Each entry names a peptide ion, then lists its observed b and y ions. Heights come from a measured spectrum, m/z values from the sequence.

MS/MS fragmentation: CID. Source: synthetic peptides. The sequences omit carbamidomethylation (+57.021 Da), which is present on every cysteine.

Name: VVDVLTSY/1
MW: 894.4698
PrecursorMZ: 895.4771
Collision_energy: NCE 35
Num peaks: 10
269.11 39 y2
314.17 215 b3
370.16 39 y3
413.24 255 b4
483.24 176 y4
526.32 823 b5
582.31 137 y5
627.37 783 b6
697.34 118 y6
714.40 999 b7

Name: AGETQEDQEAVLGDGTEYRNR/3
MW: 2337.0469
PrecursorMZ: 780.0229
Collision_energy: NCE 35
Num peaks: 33
258.11 30 b3
304.67 30 y4^2
359.16 50 b4
448.22 320 y7^2
487.21 40 b5
505.74 60 y8^2
534.25 250 y9^2
590.79 320 y10^2
608.33 30 y4
616.26 50 b6
640.32 130 y11^2
675.84 170 y12^2
731.28 100 b7
737.37 120 y5
740.36 150 y13^2
804.39 170 y14^2
859.34 10 b8
861.91 659 y15^2
895.44 90 y7
926.43 999 y16^2
988.39 20 b9
990.46 500 y17^2
1010.47 10 y8
1025.45 10 b19^2
1040.98 639 y18^2
1059.42 20 b10
1082.47 30 b20^2
1105.50 100 y19^2
1134.01 10 y20^2
1158.49 30 b11
1271.57 20 b12
1328.60 10 b13
1443.62 30 b14

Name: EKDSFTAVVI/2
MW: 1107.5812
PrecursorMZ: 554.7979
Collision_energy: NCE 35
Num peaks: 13
231.17 200 y2
330.24 30 y3
401.28 20 y4
439.72 290 b8^2
460.20 20 b4
489.25 999 b9^2
490.28 20 y9^2
502.32 50 y5
607.27 30 b5
708.32 30 b6
779.36 50 b7
878.43 380 b8
977.49 240 b9